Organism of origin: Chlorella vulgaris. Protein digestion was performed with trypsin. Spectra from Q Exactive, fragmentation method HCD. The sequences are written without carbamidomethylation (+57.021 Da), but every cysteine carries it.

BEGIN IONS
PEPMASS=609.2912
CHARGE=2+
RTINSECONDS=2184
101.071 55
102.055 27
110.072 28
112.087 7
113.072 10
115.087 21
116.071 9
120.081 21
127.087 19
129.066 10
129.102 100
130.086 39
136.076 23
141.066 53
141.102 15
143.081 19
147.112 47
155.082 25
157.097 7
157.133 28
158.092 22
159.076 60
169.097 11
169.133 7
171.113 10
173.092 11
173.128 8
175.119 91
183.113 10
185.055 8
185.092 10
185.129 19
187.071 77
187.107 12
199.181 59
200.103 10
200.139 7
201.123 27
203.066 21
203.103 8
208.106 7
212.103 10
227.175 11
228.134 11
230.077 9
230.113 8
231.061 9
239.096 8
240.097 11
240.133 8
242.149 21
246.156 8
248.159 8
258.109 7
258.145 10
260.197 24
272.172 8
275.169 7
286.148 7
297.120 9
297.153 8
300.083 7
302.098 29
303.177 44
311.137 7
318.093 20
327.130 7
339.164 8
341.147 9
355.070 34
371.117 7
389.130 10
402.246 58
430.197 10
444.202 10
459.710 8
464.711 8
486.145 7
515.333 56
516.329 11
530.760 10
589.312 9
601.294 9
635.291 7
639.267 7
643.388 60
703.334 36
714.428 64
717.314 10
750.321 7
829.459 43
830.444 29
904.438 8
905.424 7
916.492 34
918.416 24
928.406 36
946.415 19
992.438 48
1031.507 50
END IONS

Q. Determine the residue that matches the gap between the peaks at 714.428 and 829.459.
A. Gap 115.031: aspartate (D), residue mass 115.027.

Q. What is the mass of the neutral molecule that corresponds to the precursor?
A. 1216.568 Da [(m/z − 1.00728) × 2].

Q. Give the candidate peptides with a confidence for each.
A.
  ADDSDAQLVQR, 0.99

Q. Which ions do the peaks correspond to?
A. 101.07 imm(Q), 112.09 imm(R-NH3), 158.09 y1-NH3, 159.08 a2, 175.12 y1, 187.07 b2, 286.15 y2-NH3, 300.08 internal DDS-H2O, 302.10 b3, 303.18 y2, 318.09 internal DDS, 371.12 b4-H2O, 389.13 b4, 402.25 y3, 486.15 b5-H2O, 515.33 y4, 643.39 y5, 714.43 y6, 829.46 y7, 916.49 y8, 1031.51 y9

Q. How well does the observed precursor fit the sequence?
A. The calculated m/z comes out at 609.2915, for an error of -0.4 ppm.